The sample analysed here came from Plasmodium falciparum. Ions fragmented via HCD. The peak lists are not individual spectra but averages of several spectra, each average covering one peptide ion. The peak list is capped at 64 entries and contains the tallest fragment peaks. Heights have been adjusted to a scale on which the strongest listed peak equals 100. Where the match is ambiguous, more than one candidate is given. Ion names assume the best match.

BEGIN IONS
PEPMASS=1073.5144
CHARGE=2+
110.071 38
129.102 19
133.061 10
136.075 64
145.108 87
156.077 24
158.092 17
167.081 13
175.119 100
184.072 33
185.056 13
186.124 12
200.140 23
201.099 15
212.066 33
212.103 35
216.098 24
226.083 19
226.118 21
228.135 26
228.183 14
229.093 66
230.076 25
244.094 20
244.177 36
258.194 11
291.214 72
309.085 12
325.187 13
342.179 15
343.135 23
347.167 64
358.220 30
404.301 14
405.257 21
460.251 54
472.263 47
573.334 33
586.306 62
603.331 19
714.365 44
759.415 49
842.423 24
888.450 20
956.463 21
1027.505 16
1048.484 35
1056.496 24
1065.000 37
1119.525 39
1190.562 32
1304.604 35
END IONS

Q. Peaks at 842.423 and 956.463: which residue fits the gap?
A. Subtraction gives 114.040, which matches the residue mass of asparagine (N) (114.043).

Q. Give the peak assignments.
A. 145.108 (tag ion), 158.092 (y1-NH3), 175.119 (y1), 201.099 (internal-NN-CO), 229.093 (internal-NN), 244.177 (b1), 343.135 (internal-NNN), 347.167 (y3), 358.220 (b2), 460.251 (y4), 472.263 (b3), 573.334 (y5), 586.306 (b4), 714.365 (b5), 759.415 (y6), 842.423 (b6), 888.450 (y7), 956.463 (b7), 1027.505 (b8), 1048.484 (y8), 1065.000 (parent-NH3^2), 1119.525 (y9), 1190.562 (y10), 1304.604 (y11)

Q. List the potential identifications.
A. [+144.1021]-VNNNQQNAAC[+57.0215]EWLLGDR (99%)

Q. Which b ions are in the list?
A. b1, b2, b3, b4, b5, b6, b7 and b8.

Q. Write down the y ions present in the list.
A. y1, y3, y4, y5, y6, y7, y8, y9, y10 and y11.

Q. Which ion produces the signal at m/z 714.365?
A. The peak at m/z 714.365 is b5: the first 5 residues (VNNNQ), charge 1+.